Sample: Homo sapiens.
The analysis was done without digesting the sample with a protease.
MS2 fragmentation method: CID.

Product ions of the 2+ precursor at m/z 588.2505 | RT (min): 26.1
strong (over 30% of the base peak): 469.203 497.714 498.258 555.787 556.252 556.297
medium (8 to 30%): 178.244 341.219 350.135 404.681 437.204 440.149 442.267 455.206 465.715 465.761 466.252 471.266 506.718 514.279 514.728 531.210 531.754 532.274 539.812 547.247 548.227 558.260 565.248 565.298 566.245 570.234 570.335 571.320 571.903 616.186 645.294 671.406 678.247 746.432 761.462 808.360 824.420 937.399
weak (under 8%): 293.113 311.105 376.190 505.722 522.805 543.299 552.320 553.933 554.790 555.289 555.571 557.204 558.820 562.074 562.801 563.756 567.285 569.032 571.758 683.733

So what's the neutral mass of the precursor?
The calculation (m/z − 1.00728) × 2 returns 1174.486 Da.

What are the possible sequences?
{"GRFHM(ox)YEGY": "99%"}

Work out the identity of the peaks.
350.135 y3-H2O | 404.681 b6(2+) | 440.149 M(ox)YE internal | 469.203 b7(2+) | 497.714 b8(2+) | 498.258 b4 | 531.210 y4 | 556.252 precursor-CH4SO(2+) | 645.294 b5 | 678.247 y5 | 808.360 b6 | 937.399 b7

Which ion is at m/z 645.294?
m/z 645.294: b5, the first 5 residues (GRFHM), charge 1+.

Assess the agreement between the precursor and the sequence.
The theoretical m/z is 588.2506, which gives an error of -0.1 ppm.

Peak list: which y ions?
y4 and y5.

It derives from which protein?
Purine nucleoside phosphorylase (PNP, P00491), residues 83 to 91.